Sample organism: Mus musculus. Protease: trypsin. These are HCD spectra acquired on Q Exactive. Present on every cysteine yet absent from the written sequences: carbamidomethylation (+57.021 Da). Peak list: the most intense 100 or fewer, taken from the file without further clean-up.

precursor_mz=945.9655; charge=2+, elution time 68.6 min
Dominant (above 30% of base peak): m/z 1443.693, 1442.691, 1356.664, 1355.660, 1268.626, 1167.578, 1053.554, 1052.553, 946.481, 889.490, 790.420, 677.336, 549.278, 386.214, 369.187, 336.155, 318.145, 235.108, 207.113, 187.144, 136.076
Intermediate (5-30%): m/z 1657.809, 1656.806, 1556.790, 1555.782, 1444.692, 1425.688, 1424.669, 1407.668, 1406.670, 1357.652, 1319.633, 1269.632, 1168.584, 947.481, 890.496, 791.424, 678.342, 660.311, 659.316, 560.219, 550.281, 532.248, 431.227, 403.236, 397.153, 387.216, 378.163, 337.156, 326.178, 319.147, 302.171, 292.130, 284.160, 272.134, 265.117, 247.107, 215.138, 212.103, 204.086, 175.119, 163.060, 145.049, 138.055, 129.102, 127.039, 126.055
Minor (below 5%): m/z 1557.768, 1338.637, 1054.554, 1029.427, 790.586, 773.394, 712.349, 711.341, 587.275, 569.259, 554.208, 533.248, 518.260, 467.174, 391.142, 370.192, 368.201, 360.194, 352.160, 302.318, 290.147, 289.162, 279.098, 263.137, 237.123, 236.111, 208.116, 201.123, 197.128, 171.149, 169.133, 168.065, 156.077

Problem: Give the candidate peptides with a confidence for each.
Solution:
#1 AYTLSSTDYVLQYPNR [high, 99%]

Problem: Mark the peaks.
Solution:
136.076 Imm-Y
175.119 y1
187.144 TL-CO internal
197.128 TL-H2O internal
201.123 LS internal
207.113 a2
208.116 a2 M+1
212.103 PN internal
215.138 TL internal
235.108 b2
236.111 b2 M+1
237.123 YT-CO internal
247.107 YT-H2O internal
263.137 YV internal
265.117 YT internal
272.134 y2-NH3
279.098 DY internal
284.160 TLS-H2O internal
289.162 y2
292.130 QY internal
302.171 TLS internal
318.145 b3-H2O
319.147 b3-H2O M+1
336.155 b3
337.156 b3 M+1
368.201 y3-H2O
369.187 y3-NH3
370.192 y3-NH3 M+1
378.163 DYV internal
386.214 y3
387.216 y3 M+1
431.227 b4-H2O
467.174 STDY internal
518.260 b5-H2O
532.248 y4-NH3
533.248 y4-NH3 M+1
549.278 y4
550.281 y4 M+1
660.311 y5-NH3
677.336 y5
678.342 y5 M+1
773.394 y6-NH3
790.420 y6
791.424 y6 M+1
889.490 y7
890.496 y7 M+1
1052.553 y8
1053.554 y8 M+1
1054.554 y8 M+2
1167.578 y9
1168.584 y9 M+1
1268.626 y10
1269.632 y10 M+1
1338.637 y11-NH3
1355.660 y11
1356.664 y11 M+1
1424.669 y12-H2O
1442.691 y12
1443.693 y12 M+1
1444.692 y12 M+2
1555.782 y13
1556.790 y13 M+1

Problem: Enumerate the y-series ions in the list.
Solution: y1, y2, y3, y4, y5, y6, y7, y8, y9, y10, y11, y12 and y13.